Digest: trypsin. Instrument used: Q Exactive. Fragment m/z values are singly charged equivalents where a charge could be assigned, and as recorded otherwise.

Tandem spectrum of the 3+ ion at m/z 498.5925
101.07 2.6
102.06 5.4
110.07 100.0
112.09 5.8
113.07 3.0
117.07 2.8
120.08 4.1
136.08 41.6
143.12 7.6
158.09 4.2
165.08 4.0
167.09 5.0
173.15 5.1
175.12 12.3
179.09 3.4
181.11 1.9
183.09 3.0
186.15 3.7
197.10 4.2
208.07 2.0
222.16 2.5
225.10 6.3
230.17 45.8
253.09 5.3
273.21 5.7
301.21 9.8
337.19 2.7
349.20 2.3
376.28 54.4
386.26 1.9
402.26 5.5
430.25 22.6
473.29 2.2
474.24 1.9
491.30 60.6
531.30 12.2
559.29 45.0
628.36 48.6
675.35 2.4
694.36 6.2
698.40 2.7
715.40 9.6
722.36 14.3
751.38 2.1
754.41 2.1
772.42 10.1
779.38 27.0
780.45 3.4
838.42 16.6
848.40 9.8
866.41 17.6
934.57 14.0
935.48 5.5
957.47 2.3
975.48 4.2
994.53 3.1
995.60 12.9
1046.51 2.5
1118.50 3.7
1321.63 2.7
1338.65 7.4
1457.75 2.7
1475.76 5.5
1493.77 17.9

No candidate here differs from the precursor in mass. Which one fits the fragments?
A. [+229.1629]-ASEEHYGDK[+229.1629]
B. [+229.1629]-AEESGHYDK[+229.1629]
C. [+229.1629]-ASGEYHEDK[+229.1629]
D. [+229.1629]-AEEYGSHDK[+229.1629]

Choice D, [+229.1629]-AEEYGSHDK[+229.1629].

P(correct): 99%
Peak identities:
y1 376.28
y2 491.30
y3 628.36
y4 715.40
y5 772.42
y6 935.48
b1 301.21
b2 430.25
b3 559.29
b4 722.36
b5 779.38
b6 866.41
b8 1118.50
y2-H2O 473.29
y4-H2O++ 349.20
y5-H2O 754.41
y7-H2O 1046.51
b6-H2O 848.40
a1 273.21
a2 402.26
a3 531.30
a4 694.36
a5 751.38
a6 838.42
precursor 1493.77
int(SH-CO) 197.10
int(SH) 225.10
int(HD) 253.09
Imm-E 102.06
Imm-H 110.07
Imm-Y 136.08
tag ion 230.17